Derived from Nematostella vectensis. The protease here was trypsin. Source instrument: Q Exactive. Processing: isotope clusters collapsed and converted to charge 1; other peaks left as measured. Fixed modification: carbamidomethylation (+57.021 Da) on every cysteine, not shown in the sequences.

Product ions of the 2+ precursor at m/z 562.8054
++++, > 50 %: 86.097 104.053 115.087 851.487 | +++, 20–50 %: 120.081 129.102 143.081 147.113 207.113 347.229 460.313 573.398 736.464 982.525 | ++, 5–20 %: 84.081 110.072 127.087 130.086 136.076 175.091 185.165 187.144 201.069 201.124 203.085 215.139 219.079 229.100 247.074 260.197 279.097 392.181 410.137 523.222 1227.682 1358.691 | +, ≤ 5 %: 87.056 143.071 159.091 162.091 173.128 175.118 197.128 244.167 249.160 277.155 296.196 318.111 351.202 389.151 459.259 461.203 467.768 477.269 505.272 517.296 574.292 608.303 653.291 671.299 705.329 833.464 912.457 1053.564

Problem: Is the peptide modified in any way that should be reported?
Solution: None to report.

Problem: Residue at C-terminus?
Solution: Residue: lysine (K).

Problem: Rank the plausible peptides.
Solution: AAMDYILSIK
Assignment confidence: very high

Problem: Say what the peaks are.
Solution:
147.113	y1
260.197	y2
347.229	y3
460.313	y4
573.398	y5
736.464	y6
851.487	y7
982.525	y8
1053.564	y9
143.081	b2
389.151	b4
129.102	y1-H2O
130.086	y1-NH3
115.087	a2
173.128	internal LS-CO
175.091	internal AM-CO
201.124	internal LS
203.085	internal AM
219.079	internal MD-CO
247.074	internal MD
249.160	internal YI-CO
277.155	internal YI
279.097	internal DY
318.111	internal AMD
392.181	internal DYI
410.137	internal MDY
477.269	internal YILS
523.222	internal MDYI
84.081	imm K-NH3
86.097	imm L/I
104.053	imm M
136.076	imm Y

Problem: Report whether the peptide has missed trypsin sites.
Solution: None.

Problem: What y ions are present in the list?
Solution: y1, y2, y3, y4, y5, y6, y7, y8 and y9.

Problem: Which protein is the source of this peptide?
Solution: TCTP domain-containing protein (NEMVEDRAFT_v1g132059, A7SUA9), residues 80 to 89.